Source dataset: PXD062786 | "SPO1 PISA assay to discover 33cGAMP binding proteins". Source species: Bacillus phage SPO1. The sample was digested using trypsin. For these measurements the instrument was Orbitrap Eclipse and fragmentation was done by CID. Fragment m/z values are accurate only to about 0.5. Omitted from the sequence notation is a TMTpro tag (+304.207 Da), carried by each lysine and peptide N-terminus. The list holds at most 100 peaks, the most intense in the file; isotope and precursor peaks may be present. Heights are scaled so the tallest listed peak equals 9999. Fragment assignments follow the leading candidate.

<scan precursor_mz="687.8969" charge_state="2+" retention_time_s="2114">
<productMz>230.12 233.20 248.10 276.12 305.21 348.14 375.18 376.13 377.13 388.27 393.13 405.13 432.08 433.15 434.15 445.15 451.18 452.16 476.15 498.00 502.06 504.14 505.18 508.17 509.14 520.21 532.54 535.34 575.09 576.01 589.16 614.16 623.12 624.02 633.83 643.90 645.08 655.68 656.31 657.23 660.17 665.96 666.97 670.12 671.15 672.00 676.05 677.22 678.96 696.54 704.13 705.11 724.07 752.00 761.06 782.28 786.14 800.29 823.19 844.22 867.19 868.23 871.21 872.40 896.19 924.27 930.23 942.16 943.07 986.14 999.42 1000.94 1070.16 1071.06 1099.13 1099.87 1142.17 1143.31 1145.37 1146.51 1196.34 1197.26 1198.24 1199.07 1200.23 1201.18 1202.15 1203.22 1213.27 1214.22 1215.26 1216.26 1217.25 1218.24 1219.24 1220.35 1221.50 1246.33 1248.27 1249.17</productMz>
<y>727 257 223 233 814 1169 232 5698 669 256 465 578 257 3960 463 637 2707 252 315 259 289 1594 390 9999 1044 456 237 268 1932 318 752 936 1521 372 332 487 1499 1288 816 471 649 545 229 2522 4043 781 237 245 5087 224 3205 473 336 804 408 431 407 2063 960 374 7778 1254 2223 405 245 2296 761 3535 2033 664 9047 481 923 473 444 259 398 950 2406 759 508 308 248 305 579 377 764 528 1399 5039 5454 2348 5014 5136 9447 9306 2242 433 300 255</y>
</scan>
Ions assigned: a1 405.13 | b1 433.15 | y1 451.18 | y1 13C 452.16 | a2 476.15 | b2 504.14 | b2 13C 505.18 | b3 575.09 | b3 13C 576.01 | y2 614.16 | y3 671.15 | y3 13C 672.00 | prec-H2O^2 678.96 | b4 704.13 | b4 13C 705.11 | b5 761.06 | y4-H2O 782.28 | y4 800.29 | y5 871.21 | y5 13C 872.40 | b6 924.27 | y6 942.16 | y6 13C 943.07
Likeliest peptide: QAAEGYK [confident]
Mods: only the fixed ones; Molecular formula: C49[13C]14H101N11[15N]4O18; Calculated monoisotopic mass: 1373.7800 Da; Share of listed intensity explained: 26%; Cleavages seen: 6 of 6; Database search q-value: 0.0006; Observed mass: 1373.779 Da; Residues whose order the peaks leave open: none